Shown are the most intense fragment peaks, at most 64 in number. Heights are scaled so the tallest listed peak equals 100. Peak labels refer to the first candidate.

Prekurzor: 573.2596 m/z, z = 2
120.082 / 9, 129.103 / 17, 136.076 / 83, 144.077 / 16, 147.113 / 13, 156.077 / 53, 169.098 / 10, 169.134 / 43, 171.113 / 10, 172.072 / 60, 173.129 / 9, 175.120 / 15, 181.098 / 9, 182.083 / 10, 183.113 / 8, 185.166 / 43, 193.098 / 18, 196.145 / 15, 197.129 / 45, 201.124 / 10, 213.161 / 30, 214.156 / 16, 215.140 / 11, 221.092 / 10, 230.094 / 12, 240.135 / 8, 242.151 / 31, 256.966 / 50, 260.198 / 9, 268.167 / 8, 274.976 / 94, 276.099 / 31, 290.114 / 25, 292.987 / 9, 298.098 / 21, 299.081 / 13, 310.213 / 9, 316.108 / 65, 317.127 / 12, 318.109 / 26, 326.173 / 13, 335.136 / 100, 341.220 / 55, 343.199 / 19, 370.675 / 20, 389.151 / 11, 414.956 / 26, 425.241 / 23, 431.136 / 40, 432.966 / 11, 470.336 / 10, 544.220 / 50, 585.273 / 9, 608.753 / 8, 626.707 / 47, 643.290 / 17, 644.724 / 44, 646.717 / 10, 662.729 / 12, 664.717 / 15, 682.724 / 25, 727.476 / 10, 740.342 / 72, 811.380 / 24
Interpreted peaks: 136.076 [Y immonium], 144.077 [a2], 156.077 [y1], 172.072 [b2], 268.167 [internal APV], 298.098 [y2-H2O], 310.213 [internal PVL], 316.108 [y2], 317.127 [b3-H2O], 318.109 [b3-NH3], 335.136 [b3], 370.675 [y6^2], 389.151 [b4-NH3], 425.241 [internal PVLD], 431.136 [y3], 544.220 [y4], 585.273 [b6-NH3], 643.290 [y5], 740.342 [y6], 811.380 [y7]
Rank 1: NGYAPVLDC[+57.0215]H
Probability: 99%
Next best: none close
Molecular formula: C49H72N14O16S
Precursor error: +6.5 ppm
Explained intensity: 43%
Bonds covered: 8 of 9
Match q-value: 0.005
Source protein: Elongation factor 1-alpha (EF1-alpha, Q6BD10)
Position in protein: 355-364
Species: Mytilus galloprovincialis
Residues the ladder does not order: N1-G2

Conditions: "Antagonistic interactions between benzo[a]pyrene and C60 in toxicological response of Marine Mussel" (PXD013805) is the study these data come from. The material is from Mytilus galloprovincialis. Conditions of this sample: material: digestive gland. Proteins were digested with trypsin. Instrument for these spectra: LTQ Orbitrap Velos.